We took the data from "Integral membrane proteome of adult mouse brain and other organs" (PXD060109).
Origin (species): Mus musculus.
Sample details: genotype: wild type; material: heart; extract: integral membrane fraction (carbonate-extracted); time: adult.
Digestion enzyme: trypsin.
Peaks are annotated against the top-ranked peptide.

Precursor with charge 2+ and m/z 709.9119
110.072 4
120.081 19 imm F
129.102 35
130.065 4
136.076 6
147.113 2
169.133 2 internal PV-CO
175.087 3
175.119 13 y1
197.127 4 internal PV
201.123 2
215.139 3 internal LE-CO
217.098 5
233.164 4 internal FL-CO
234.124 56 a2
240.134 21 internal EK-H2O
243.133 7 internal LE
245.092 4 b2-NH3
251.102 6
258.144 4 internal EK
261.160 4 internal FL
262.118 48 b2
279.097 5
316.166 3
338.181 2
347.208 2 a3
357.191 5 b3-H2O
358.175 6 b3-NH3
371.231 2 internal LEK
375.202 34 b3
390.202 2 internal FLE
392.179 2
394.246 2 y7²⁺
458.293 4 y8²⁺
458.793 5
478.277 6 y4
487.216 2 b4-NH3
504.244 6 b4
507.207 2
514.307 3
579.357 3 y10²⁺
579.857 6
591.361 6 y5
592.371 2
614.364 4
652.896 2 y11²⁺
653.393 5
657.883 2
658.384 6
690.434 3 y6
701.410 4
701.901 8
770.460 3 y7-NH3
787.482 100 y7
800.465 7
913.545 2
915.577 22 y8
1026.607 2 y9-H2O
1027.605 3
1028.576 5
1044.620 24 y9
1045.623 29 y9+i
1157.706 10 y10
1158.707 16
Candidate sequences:
1. NFLEKPVLGFVR (99%)
PTMs: none
Chemical formula: C68H107N17O16
Calculated monoisotopic mass: 1417.8082 Da
Precursor mass error: +0.8 ppm
Cleavages seen: 9 of 11
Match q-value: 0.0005
Protein match: Band 3 anion transport protein (Slc4a1, P04919)
Order not shown by the fragments: G9-V11